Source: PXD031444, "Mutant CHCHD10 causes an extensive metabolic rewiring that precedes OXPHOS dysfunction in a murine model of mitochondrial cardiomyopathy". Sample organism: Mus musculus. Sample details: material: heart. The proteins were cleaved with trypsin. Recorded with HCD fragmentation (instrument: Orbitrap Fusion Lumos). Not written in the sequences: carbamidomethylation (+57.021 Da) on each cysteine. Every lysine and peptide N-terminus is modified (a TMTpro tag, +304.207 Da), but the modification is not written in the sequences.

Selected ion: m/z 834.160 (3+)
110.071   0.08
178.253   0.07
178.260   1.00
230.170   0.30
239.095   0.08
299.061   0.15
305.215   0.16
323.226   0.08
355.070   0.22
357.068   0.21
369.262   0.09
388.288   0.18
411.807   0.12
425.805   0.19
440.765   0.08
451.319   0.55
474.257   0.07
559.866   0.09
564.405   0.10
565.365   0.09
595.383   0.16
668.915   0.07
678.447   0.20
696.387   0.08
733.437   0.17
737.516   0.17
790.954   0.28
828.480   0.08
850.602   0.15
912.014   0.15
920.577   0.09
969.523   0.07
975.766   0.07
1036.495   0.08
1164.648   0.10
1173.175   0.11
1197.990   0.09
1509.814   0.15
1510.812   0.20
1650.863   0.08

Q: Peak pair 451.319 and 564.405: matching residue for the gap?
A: For a gap of 113.086, the match is leucine or isoleucine (L/I), with residue mass 113.084.

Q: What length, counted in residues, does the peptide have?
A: The peptide has 14 residues.

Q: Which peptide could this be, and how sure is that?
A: KIPNGAFEDLENLK - 0.99

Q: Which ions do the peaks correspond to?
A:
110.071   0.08 [?]
178.253   0.07 [?]
178.260   1.00 [?]
230.170   0.30 [?]
239.095   0.08 [?]
299.061   0.15 [?]
305.215   0.16 [whole tag]
323.226   0.08 [?]
355.070   0.22 [?]
357.068   0.21 [?]
369.262   0.09 [b1^2]
388.288   0.18 [?]
411.807   0.12 [?]
425.805   0.19 [b2^2]
440.765   0.08 [?]
451.319   0.55 [y1]
474.257   0.07 [?]
559.866   0.09 [b5^2]
564.405   0.10 [y2]
565.365   0.09 [?]
595.383   0.16 [b6^2]
668.915   0.07 [b7^2]
678.447   0.20 [y3]
696.387   0.08 [?]
733.437   0.17 [b8^2]
737.516   0.17 [b1]
790.954   0.28 [b9^2]
828.480   0.08 [prec-NH3^3]
850.602   0.15 [b2]
912.014   0.15 [b11^2]
920.577   0.09 [y5]
969.523   0.07 [?]
975.766   0.07 [?]
1036.495   0.08 [?]
1164.648   0.10 [y7]
1173.175   0.11 [?]
1197.990   0.09 [?]
1509.814   0.15 [?]
1510.812   0.20 [?]
1650.863   0.08 [y12]

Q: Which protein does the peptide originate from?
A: Peroxidasin homolog (Pxdn, Q3UQ28), residues 97 to 110.

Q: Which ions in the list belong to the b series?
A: b1, b2, b5, b6, b7, b8, b9 and b11.

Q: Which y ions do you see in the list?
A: y1, y2, y3, y5, y7 and y12.

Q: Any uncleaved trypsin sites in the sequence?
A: Missed sites: 1, after K1.